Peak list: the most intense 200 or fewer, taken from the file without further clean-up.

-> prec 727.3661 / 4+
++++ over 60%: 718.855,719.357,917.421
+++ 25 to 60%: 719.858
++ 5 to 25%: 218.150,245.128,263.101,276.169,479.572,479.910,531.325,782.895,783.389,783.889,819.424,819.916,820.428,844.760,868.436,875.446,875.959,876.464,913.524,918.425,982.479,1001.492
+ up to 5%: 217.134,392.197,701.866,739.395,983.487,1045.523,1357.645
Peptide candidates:
- FDIPVKDADLENLPFFKPEEGSAEAK - fairly high
Mods: none; Molecular formula: C133H200N30O43; Theoretical neutral mass: 2905.4386 Da; Share of listed intensity explained: 67%; Bonds covered: 8 of 25; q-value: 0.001; Order taken from the database: F1-D2, I3-D9, L10-N12, P14-F16, P18-E19, E20-E24, A25-K26
Marked peaks:
| m/z | ion |
|---|---|
| 217.134 | int. PF-CO |
| 218.150 | y2 |
| 245.128 | int. PF |
| 263.101 | b2 |
| 276.169 | int. FK |
| 392.197 | int. PFF |
| 479.572 | y13(3+) |
| 479.910 | y13(3+) isotope |
| 718.855 | y13(2+) |
| 719.357 | y13(2+) isotope |
| 719.858 | y13(2+) 2nd isotope |
| 739.395 | b19(3+) |
| 917.421 | y9 |
| 918.425 | y9 isotope |
| 1001.492 | b9 |
| 1045.523 | y10 |
| 1357.645 | b12 |

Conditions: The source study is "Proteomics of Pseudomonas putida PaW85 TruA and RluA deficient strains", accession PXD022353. The biological material was derived from Pseudomonas putida KT2440. Experimental condition: strain: PaW85 (KT2440 isogenic); material: whole cells; genotype: rluA deletion; medium: M9 glucose + casamino acids; time: mid-log phase. Protein digestion was performed with trypsin. Instrument: LTQ Orbitrap XL.